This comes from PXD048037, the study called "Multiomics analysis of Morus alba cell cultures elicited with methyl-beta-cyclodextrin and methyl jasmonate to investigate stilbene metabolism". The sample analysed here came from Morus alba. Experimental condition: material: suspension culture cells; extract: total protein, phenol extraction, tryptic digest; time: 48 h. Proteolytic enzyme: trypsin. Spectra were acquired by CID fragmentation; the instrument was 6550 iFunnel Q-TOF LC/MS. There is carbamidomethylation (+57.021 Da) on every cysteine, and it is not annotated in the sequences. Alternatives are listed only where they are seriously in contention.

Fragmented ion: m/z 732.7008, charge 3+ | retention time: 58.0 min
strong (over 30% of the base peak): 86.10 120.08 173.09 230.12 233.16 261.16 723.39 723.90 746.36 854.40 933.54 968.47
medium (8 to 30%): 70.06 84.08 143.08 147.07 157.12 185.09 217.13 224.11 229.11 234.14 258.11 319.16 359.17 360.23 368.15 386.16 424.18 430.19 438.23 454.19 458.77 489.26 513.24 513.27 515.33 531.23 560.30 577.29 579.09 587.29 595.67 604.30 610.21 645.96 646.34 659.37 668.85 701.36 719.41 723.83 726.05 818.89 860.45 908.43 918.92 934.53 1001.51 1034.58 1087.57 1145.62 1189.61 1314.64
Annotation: 234.14 = y2 | 1001.51 = y9 | 1314.64 = y12 | 818.89 = y15²⁺ | 854.40 = y16²⁺ | 918.92 = y17²⁺ | 968.47 = y18²⁺ | 261.16 = b2 | 360.23 = b3 | 489.26 = b4 | 560.30 = b5 | 233.16 = a2 | 70.06 = imm. P | 84.08 = imm. K-NH3 | 86.10 = imm. L/I | 120.08 = imm. F
Candidate sequences:
  FIVEAANHPTDPEADEILSK - 90%
Elemental formula: C97H150N24O34; Mass error: +2.7 ppm; Matched intensity: 39%; Bonds covered: 7 of 19; Protein: Glutamate dehydrogenase (L484_017087, W9S9M7); Neutral mass: 2195.081 Da; Stretches of unproven order: F1-I2, A6-H8, P9-D11, P12-L18, S19-K20